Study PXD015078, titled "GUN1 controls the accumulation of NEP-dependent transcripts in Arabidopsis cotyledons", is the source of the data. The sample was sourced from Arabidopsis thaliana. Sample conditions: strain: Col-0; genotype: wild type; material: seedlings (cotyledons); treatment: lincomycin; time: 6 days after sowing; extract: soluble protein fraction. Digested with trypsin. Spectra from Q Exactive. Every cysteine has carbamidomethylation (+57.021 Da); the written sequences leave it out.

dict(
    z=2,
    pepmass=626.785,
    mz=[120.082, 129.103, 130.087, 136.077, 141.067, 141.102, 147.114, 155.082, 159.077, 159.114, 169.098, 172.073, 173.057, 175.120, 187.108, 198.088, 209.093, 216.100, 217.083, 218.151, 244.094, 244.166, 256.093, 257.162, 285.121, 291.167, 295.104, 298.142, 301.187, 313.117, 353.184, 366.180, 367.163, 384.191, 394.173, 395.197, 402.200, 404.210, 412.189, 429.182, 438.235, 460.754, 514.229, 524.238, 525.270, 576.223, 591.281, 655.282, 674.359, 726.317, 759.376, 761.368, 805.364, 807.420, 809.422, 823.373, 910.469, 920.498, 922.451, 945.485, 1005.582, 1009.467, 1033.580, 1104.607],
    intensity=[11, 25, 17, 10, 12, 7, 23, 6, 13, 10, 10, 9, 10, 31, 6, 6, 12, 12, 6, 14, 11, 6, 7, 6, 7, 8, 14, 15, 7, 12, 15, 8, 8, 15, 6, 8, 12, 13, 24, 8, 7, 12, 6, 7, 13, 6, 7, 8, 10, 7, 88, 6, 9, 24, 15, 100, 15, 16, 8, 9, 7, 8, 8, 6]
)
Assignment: GN[Deamidated]ASVPAMEM[Oxidation]TK
ID confidence: fairly high, 95%
Modified residues: deamidation on N2 and oxidation on M10 | Formula: C50H85N13O20S2 | Bond coverage: 9 of 11 | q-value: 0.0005 | Neutral mass: 1251.555 Da | Order taken from the database: G1-N2, M10-T11
Explained peaks:
823.373	y7
759.376	y7-CH4SO
129.103	y1-H2O
412.189	y7(2+)
147.114	y1
130.087	y1-NH3
313.117	b4-H2O
216.100	a3
244.094	b3
173.057	b2
805.364	y7-H2O
655.282	y5
429.182	int PAME
922.451	y8
1009.467	y9
395.197	y3
524.238	y4
726.317	y6
591.281	y5-CH4SO